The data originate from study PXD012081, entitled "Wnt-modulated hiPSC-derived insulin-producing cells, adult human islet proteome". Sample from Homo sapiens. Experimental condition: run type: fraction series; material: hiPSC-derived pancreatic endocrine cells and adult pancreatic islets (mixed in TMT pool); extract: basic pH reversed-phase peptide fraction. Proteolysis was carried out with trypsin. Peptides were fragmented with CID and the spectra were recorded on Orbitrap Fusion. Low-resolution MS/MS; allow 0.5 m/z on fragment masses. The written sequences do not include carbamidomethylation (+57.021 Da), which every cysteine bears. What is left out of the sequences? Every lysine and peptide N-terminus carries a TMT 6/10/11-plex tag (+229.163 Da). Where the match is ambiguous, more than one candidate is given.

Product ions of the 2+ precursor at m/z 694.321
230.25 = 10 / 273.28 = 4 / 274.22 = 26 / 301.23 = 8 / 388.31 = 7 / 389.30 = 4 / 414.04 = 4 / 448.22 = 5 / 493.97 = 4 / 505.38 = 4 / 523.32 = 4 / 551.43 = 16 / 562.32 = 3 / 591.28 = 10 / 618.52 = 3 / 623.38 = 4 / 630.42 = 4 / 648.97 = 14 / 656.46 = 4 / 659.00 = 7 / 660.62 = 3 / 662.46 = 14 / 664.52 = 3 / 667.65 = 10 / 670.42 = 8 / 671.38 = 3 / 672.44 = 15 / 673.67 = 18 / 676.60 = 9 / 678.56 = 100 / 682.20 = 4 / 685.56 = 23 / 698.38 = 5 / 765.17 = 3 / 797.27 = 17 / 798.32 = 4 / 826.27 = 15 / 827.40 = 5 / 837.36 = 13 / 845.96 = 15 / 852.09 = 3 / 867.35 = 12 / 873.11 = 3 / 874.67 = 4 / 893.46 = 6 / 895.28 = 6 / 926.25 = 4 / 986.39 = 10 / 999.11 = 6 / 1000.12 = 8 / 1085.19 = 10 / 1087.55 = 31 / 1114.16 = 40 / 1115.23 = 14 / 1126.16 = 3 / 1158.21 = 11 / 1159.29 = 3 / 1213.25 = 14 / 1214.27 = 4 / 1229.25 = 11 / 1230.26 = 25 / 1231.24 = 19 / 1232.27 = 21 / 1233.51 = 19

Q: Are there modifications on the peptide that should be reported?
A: Nope.

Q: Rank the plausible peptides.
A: SFSMDSDDVR 99%

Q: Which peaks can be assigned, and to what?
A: b8 (1114.16) | y2 (274.22) | p-H2O++ (685.56) | b5 (797.27) | b3 (551.43) | b8 M+1 (1115.23) | b9 (1213.25) | y7 (837.36) | y5 (591.28) | b5 M+1 (798.32) | a3 (523.32) | b9 M+1 (1214.27) | b4 (682.20)

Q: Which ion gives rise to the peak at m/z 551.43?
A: Identity of m/z 551.43: b3 - the first 3 residues (SFS), charge 1+.

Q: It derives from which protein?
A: Ankyrin repeat- and BTB/POZ domain-containing protein 3 (ABTB3, A6QL63), residues 521 to 530.